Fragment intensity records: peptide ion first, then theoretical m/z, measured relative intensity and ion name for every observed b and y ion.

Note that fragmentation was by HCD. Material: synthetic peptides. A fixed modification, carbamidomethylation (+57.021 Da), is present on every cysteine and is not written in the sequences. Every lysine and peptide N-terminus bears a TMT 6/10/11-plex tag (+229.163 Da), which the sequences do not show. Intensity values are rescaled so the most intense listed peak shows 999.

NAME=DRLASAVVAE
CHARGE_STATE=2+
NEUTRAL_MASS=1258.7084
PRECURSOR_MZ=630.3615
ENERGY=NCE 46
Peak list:
- 422.248 <999> "b6++"
- 148.060 <699> "y1"
- 843.489 <689> "b6"
- 386.729 <589> "b5++"
- 471.782 <549> "b7++"
- 219.098 <440> "y2"
- 772.451 <280> "b5"
- 942.557 <260> "b7"
- 345.197 <250> "b1"
- 501.298 <120> "b2"
- 521.316 <120> "b8++"
- 685.419 <50> "b4"
- 614.382 <40> "b3"
$$$$

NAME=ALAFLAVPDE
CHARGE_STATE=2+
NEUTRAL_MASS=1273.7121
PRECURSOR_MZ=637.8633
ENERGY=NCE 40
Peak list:
- 632.397 <999> "b4"
- 745.481 <769> "b5"
- 360.140 <629> "y3"
- 485.328 <609> "b3"
- 816.518 <559> "b6"
- 263.087 <320> "y2"
- 414.291 <320> "b2"
- 301.207 <210> "b1"
- 148.060 <130> "y1"
- 915.586 <50> "b7"
$$$$

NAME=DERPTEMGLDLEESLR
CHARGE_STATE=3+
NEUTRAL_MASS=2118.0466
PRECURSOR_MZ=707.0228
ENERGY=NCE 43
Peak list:
- 687.332 <999> "b10++"
- 175.119 <609> "y1"
- 345.197 <400> "b1"
- 746.404 <400> "y6"
- 504.278 <240> "y4"
- 887.936 <220> "y15++"
- 375.235 <210> "y3"
- 861.431 <210> "y7"
- 1031.537 <200> "y9"
- 479.246 <160> "b6++"
- 808.395 <150> "b12++"
- 474.240 <120> "b2"
- 573.277 <110> "b8++"
- 629.819 <110> "b9++"
- 743.874 <110> "b11++"
- 288.203 <100> "y2"
- 633.320 <100> "y5"
- 1489.720 <90> "y13"
- 1258.630 <70> "b9"
- 315.674 <60> "b3++"
- 630.341 <60> "b3"
- 872.917 <60> "b13++"
- 1162.577 <60> "y10"
- 1373.657 <50> "b10"
$$$$

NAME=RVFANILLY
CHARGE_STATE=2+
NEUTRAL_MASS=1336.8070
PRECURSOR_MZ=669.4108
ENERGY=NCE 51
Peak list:
- 817.488 <999> "b5"
- 409.248 <380> "b5++"
- 703.445 <290> "b4"
- 386.271 <260> "b1"
- 632.408 <160> "b3"
- 182.081 <120> "y1"
- 485.340 <120> "b2"
- 352.226 <90> "b4++"
- 295.165 <30> "y2"
- 930.572 <30> "b6"
$$$$

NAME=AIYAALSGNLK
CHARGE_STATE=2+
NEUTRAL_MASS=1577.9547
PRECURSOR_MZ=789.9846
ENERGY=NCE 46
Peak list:
- 301.207 <999> "b1"
- 414.291 <500> "b2"
- 577.355 <400> "b3"
- 648.392 <340> "b4"
- 376.276 <220> "y1"
- 719.429 <210> "b5"
- 489.360 <80> "y2"
- 747.456 <70> "y5"
- 660.424 <60> "y4"
- 832.513 <40> "b6"
- 603.403 <30> "y3"
- 860.540 <30> "y6"
- 931.577 <20> "y7"
- 1002.615 <20> "y8"
- 919.545 <10> "b7"
- 1090.609 <10> "b9"
$$$$

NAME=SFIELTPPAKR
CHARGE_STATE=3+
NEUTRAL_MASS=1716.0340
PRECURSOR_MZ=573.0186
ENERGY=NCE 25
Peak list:
- 506.329 <999> "y7++"
- 706.397 <669> "b4"
- 399.263 <569> "y5++"
- 920.529 <390> "b6"
- 771.968 <300> "b10++"
- 797.519 <290> "y5"
- 819.481 <230> "b5"
- 175.119 <180> "y1"
- 700.927 <100> "y10++"
- 577.355 <90> "b3"
- 449.787 <70> "y6++"
- 700.467 <70> "y4"
- 627.393 <60> "y9++"
- 464.271 <40> "b2"
$$$$

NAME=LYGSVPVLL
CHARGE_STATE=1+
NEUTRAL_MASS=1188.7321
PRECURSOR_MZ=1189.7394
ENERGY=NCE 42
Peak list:
- 343.254 <999> "b1"
- 563.339 <779> "b3"
- 650.371 <719> "b4"
- 506.318 <430> "b2"
- 749.440 <90> "b5"
- 245.186 <50> "y2"
$$$$

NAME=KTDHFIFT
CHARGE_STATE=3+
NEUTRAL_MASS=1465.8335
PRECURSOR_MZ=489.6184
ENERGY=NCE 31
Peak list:
- 470.784 <999> "b4++"
- 544.319 <679> "b5++"
- 402.255 <300> "b3++"
- 600.861 <180> "b6++"
- 267.134 <70> "y2"
- 120.066 <20> "y1"
- 803.503 <20> "b3"
- 674.395 <10> "b7++"
- 940.562 <10> "b4"
$$$$

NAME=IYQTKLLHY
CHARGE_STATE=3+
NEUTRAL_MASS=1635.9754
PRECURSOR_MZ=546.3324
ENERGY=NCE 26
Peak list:
- 659.929 <999> "b7++"
- 603.387 <370> "b6++"
- 546.845 <260> "b5++"
- 319.140 <200> "y2"
- 728.458 <60> "b8++"
- 432.224 <20> "y3"
- 545.308 <20> "y4"
- 182.081 <10> "y1"
- 506.318 <10> "b2"
$$$$

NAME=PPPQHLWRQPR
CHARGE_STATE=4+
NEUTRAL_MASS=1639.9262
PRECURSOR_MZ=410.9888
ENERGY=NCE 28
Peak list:
- 496.780 <999> "y7++"
- 428.251 <370> "y6++"
- 609.336 <370> "y9++"
- 327.223 <330> "b1"
- 560.810 <320> "y8++"
- 331.523 <170> "y7+++"
- 175.119 <140> "y1"
- 649.387 <130> "b4"
- 371.709 <120> "y5++"
- 393.727 <70> "b5++"
- 657.863 <60> "y10++"
- 272.172 <30> "y2"
- 424.276 <30> "b2"
- 400.230 <20> "y3"
- 414.575 <20> "b8+++"
- 438.911 <20> "y10+++"
- 450.269 <20> "b6++"
- 406.560 <10> "y9+++"
- 543.308 <10> "b7++"
$$$$